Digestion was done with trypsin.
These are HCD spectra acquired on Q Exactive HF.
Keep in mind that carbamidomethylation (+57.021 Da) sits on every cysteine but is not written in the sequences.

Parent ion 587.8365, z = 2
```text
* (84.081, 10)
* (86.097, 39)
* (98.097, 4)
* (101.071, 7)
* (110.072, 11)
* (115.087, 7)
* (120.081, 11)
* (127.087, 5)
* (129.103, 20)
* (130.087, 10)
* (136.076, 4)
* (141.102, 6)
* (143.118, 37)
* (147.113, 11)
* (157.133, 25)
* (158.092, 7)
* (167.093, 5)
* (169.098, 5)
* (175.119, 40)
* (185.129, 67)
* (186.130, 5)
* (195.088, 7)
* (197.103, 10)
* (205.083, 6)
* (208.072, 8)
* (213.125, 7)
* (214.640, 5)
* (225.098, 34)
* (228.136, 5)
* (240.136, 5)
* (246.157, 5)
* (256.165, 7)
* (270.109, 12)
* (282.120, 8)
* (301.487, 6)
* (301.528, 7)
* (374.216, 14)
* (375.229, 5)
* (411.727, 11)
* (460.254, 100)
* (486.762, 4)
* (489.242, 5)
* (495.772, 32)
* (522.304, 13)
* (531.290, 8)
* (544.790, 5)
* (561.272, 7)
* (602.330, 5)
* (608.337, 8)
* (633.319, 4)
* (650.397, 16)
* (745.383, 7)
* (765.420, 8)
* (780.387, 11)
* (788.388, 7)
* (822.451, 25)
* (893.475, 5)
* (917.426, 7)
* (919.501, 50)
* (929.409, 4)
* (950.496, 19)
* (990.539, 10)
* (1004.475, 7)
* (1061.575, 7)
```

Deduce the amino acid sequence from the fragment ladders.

For the precursor at m/z 587.8365 in charge state 2+, the neutral mass is 1173.658 Da.

From a start of water plus a proton (19.018), the y ions read from the C-terminal end:
y1 175.119: +156.101 = R
y2 246.157: +71.038 = A
y4 522.304: +276.147 = a gap that fits L/I + Y (order open)
y5 650.397: +128.093 = K
y6 765.420: +115.023 = D
y7 822.451: +57.031 = G
y8 919.501: +97.050 = P
y9 990.539: +71.038 = A
y10 1061.575: +71.036 = A
Intact peptide (MH+) less the final y ion: 113.09 = L/I

b series, read from the N-terminus, starting from a proton (1.007):
b2 185.129: +184.122 = a gap that fits A + L/I (order open)
b3 256.165: +71.036 = A

Sequence with mass gaps: LAAPGDK[276.147]AR. L stands for leucine or isoleucine, which have the same mass.

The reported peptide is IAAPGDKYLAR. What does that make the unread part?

- YL: calculated 276.147, observed 276.147
Total: 1173.651 Da calculated, 1173.658 Da from the precursor.

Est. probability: 99%
Assignments: 84.081 = Imm-K-NH3, 86.097 = Imm-L/I, 136.076 = Imm-Y, 141.102 = internal AP-CO, 157.133 = a2, 158.092 = y1-NH3, 169.098 = internal AP, 175.119 = y1, 185.129 = b2, 186.130 = b2 13C, 240.136 = internal AAP, 246.157 = y2, 256.165 = b3, 270.109 = internal PGD, 374.216 = y6-H2O(2+), 411.727 = y7(2+), 460.254 = y8(2+), 486.762 = y9-H2O(2+), 495.772 = y9(2+), 522.304 = y4, 531.290 = y10(2+), 561.272 = internal PGDKY, 650.397 = y5, 765.420 = y6, 822.451 = y7, 919.501 = y8, 990.539 = y9, 1061.575 = y10
Likely interfering peptide: SHGLGDTGGFVK (2+, m/z 587.80): 147.113 = y1, 225.098 = b2, 282.120 = b3, 608.337 = y6, 780.387 = y8, 893.475 = y9, 929.409 = b10, 950.496 = y10